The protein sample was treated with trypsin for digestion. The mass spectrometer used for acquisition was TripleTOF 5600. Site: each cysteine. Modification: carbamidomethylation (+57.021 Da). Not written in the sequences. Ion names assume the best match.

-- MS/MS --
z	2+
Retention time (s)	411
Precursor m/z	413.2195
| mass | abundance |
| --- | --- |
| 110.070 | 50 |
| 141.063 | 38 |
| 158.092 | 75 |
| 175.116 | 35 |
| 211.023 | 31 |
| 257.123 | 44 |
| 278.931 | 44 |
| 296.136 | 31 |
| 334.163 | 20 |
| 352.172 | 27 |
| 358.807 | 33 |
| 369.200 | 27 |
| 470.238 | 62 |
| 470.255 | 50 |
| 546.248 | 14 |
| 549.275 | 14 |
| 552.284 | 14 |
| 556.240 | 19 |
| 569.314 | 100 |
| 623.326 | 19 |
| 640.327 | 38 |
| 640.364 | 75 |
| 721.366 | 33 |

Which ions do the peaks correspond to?
175.12 (y1), 369.20 (y3), 470.26 (y4), 569.31 (y5), 640.36 (y6), 257.12 (b3), 352.17 (y3-NH3), 552.28 (y5-NH3), 623.33 (y6-NH3), 158.09 (a2), 296.14 (internal TGH), 110.07 (imm(H))

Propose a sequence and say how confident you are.
NAAVTGHR
Est. probability: 99%

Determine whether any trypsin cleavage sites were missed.
None.

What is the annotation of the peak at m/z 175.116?
m/z 175.116 represents y1, namely the last residue (R), charge 1+.

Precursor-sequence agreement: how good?
The m/z should be 413.2199 in theory, so the error is -1.0 ppm.